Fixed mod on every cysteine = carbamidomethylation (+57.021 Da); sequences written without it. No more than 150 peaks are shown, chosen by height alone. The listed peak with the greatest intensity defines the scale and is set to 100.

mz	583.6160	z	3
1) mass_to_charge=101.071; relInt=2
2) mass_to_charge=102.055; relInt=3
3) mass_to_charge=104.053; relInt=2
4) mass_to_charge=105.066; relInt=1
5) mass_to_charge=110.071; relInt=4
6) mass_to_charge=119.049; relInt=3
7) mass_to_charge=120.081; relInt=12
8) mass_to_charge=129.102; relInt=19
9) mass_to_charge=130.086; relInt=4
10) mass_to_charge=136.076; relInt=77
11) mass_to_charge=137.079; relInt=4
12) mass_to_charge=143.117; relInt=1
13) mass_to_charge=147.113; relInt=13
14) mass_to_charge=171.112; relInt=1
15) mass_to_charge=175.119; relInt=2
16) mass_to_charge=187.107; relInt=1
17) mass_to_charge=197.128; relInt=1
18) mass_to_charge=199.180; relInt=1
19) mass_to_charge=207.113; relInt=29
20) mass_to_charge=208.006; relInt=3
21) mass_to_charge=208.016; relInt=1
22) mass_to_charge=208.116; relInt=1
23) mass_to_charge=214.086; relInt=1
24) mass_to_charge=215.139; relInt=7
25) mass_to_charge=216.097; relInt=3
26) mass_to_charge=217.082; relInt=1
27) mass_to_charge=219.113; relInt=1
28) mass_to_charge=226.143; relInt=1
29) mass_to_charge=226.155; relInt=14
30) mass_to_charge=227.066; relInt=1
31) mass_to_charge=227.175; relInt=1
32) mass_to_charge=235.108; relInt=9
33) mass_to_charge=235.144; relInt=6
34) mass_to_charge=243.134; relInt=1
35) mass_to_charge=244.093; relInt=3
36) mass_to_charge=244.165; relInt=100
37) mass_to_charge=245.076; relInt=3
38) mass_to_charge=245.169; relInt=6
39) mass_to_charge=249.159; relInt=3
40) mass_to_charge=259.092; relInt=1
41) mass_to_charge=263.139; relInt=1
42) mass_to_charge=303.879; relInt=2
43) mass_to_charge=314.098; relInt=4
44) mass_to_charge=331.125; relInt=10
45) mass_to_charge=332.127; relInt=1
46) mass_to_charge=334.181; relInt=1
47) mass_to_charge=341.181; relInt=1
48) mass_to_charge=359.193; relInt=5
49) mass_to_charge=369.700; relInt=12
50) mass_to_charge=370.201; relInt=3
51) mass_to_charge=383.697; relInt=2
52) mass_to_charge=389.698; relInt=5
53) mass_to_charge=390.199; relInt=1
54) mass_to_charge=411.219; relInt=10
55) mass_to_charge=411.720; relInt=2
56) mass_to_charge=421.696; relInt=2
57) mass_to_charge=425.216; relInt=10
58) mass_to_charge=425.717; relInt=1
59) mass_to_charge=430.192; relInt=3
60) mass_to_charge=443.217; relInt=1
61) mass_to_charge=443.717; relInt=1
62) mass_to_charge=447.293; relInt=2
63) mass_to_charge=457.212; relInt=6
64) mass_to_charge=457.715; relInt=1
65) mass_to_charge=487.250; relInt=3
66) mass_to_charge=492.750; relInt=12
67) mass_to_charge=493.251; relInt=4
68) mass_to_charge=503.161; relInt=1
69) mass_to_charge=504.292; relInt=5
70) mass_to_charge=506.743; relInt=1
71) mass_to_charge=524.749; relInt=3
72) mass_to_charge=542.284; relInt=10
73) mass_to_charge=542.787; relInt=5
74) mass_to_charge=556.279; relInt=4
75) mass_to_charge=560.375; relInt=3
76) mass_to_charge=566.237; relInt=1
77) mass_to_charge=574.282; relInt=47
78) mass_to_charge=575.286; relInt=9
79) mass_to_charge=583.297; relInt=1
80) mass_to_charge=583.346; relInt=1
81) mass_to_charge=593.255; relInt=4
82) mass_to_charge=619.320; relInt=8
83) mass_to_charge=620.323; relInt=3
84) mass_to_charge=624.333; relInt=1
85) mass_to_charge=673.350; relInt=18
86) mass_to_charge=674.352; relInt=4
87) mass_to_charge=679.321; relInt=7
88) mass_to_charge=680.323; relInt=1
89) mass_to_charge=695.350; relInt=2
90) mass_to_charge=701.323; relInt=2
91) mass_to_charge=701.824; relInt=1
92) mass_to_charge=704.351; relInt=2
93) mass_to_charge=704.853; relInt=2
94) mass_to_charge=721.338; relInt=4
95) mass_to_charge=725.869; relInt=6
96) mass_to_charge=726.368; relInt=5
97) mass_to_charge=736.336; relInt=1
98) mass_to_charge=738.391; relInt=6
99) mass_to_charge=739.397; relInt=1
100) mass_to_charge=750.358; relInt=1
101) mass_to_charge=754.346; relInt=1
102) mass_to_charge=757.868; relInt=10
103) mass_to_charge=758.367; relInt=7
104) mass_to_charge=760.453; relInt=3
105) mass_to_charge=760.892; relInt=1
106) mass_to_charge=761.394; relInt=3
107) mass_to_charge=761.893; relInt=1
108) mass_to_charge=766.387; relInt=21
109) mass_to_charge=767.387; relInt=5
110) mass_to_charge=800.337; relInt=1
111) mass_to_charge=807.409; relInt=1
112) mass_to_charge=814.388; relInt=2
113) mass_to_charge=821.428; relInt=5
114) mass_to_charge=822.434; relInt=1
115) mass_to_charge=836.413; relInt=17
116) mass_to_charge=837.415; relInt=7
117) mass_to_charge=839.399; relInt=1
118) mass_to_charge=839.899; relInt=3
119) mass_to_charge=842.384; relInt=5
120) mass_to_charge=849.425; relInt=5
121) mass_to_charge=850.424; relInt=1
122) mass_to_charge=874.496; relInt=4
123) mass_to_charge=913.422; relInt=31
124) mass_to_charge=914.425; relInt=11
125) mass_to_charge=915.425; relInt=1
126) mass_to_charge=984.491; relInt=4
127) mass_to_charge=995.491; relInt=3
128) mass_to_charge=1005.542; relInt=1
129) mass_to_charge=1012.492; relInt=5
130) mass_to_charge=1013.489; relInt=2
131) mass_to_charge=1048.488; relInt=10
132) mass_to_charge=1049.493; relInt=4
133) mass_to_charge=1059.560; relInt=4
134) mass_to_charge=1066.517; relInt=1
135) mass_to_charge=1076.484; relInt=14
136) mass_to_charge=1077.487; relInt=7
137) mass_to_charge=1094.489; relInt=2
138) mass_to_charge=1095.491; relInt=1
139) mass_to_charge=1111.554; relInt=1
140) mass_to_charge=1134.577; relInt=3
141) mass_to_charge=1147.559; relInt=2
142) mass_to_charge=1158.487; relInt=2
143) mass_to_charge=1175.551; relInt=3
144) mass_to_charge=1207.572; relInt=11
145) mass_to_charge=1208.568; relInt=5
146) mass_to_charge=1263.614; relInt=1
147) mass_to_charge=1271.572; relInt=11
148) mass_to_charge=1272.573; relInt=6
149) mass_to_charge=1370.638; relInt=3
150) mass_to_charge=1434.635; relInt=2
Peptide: AYLRDFM[Oxidation]YVSQDPK (confidence 0.99)
Modified residues: oxidation on M7; Formula: C79H117N19O24S; Mass error: +1.3 ppm; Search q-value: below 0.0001; From protein: Trifunctional enzyme subunit beta, mitochondrial (HADHB, P55084); Position in protein: 335-348
Labelled peaks:
- imm(Q), 101.071
- imm(M), 104.053
- imm(F), 120.081
- y1-H2O, 129.102
- y1-NH3, 130.086
- imm(Y), 136.076
- imm(Y) iso1, 137.079
- y1, 147.113
- internal-VS, 187.107
- a2, 207.113
- a2 iso1, 208.116
- internal-SQ, 216.097
- y2-H2O, 226.155
- b2, 235.108
- internal-YV-CO, 235.144
- internal-QD, 244.093
- y2, 244.165
- y2 iso1, 245.169
- internal-YV, 263.139
- internal-SQD, 331.125
- internal-SQD iso1, 332.127
- y3-H2O, 341.181
- y3, 359.193
- b6++, 383.697
- internal-VSQD, 430.192
- b7++, 457.212
- b7++ iso1, 457.715
- y4, 487.250
- b4, 504.292
- internal-RDFM[Oxidation], 566.237
- y5, 574.282
- y5 iso1, 575.286
- b5, 619.320
- b5 iso1, 620.323
- y6, 673.350
- y6 iso1, 674.352
- y11++, 701.323
- y11++ iso1, 701.824
- y12-CH4SO++, 725.869
- y12-CH4SO++ iso1, 726.368
- a6, 738.391
- a6 iso1, 739.397
- y12++, 757.868
- y12++ iso1, 758.367
- b6, 766.387
- b6 iso1, 767.387
- y7, 836.413
- y7 iso1, 837.415
- y13++, 839.399
- b7-CH4SO, 849.425
- b7-CH4SO iso1, 850.424
- b7, 913.422
- b7 iso1, 914.425
- b7 iso2, 915.425
- b8-CH4SO, 1012.492
- b8-CH4SO iso1, 1013.489
- a8, 1048.488
- a8 iso1, 1049.493
- y9-CH4SO, 1066.517
- b8, 1076.484
- b8 iso1, 1077.487
- b9-CH4SO, 1111.554
- a9, 1147.559
- b9, 1175.551

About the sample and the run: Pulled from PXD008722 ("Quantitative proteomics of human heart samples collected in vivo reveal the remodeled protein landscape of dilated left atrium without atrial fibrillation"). This one is from Homo sapiens. Recorded for this sample: material: right atrium biopsy; clinical group: mitral valve regurgitation; fraction: 5. Proteolysis was carried out with trypsin. The mass spectrometer used was Q Exactive, with HCD as the fragmentation method.